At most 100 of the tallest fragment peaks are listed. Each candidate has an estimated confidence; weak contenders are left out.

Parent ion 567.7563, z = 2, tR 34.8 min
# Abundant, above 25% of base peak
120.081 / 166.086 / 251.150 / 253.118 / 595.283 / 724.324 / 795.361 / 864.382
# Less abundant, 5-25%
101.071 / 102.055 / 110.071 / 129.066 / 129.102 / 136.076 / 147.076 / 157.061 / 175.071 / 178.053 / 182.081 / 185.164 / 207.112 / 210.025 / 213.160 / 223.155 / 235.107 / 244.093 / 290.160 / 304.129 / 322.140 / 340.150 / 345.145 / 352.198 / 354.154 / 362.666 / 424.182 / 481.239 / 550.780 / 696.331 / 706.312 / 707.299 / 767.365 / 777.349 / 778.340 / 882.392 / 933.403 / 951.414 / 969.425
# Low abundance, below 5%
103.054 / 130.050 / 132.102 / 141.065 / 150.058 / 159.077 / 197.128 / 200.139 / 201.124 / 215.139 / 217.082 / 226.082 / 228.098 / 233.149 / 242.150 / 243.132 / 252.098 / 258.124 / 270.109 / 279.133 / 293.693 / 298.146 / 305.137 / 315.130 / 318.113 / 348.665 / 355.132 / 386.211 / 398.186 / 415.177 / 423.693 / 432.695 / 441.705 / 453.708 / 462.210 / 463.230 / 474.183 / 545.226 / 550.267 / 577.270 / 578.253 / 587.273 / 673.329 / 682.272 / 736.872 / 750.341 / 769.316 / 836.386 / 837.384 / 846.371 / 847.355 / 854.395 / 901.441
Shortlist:
- HLTENEASSF | 99%
PTMs: none; Elemental formula: C48H71N13O19; Backbone bonds with an ion: 8 of 9; Observed mass: 1133.498 Da
Matched peaks: imm E 102.06, imm H 110.07, imm F 120.08, internal-AS-H2O 141.07, internal-SS-CO 147.08, internal-SS-H2O 157.06, internal-AS 159.08, y(1)+ 166.09, internal-SS 175.07, internal-LT-H2O 197.13, internal-LT 215.14, a(2)+ 223.16, internal-EN-H2O 226.08, y(2)-H2O+ 235.11, internal-EN 244.09, b(2)+ 251.15, y(2)+ 253.12, b(5)++ 298.15, internal-NEA 315.13, y(3)-H2O+ 322.14, y(3)+ 340.15, b(3)+ 352.20, b(6)-NH3++ 354.15, b(6)++ 362.67, b(7)++ 398.19, b(8)-H2O++ 432.70, b(8)++ 441.71, b(4)-H2O+ 463.23, internal-TENE 474.18, b(4)+ 481.24, b(5)-H2O+ 577.27, b(5)-NH3+ 578.25, b(5)+ 595.28, a(6)+ 696.33, b(6)-H2O+ 706.31, b(6)-NH3+ 707.30, b(6)+ 724.32, a(7)+ 767.37, b(7)-H2O+ 777.35, b(7)-NH3+ 778.34, b(7)+ 795.36, a(8)+ 854.40, b(8)-H2O+ 864.38, b(8)+ 882.39, b(9)-H2O+ 951.41, b(9)+ 969.43

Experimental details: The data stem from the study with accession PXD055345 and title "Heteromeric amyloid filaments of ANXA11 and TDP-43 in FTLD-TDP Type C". Sampled organism(s): Homo sapiens. Experimental condition: material: prefrontal cortex, sarkosyl-insoluble filament extract; clinical group: FTLD-TDP type C; extract: sarkosyl-insoluble, chymotrypsin digest; fraction: 1. Enzyme: chymotrypsin. Run on Q Exactive Plus, fragmented with HCD.